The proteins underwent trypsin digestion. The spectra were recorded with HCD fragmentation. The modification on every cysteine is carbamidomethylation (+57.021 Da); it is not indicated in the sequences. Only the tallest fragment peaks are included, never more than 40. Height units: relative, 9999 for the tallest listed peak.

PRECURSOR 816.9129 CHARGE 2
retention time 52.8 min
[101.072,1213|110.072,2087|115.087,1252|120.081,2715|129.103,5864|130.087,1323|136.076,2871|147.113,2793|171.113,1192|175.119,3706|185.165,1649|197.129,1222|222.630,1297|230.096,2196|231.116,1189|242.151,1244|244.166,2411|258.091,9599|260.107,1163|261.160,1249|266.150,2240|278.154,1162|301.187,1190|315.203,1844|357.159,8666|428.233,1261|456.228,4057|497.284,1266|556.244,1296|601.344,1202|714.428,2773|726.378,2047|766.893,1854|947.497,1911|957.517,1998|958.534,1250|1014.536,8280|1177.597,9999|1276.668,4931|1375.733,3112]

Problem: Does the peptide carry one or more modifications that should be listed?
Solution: Negative.

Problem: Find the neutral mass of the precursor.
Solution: Evaluating 2 × (m/z − 1.00728) gives 1631.811 Da.

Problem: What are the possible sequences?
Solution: PCVVYGGADIGQQIR
ID confidence: confident, 99%

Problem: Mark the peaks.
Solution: 175.119 y1+ | 601.344 y5+ | 714.428 y6+ | 957.517 y9+ | 1014.536 y10+ | 1177.597 y11+ | 1276.668 y12+ | 1375.733 y13+ | 258.091 b2+ | 357.159 b3+ | 456.228 b4+ | 230.096 a2+ | 428.233 a4+ | 171.113 int(IG) | 242.151 int(QI) | 260.107 int(CV) | 101.072 imm(Q) | 136.076 imm(Y)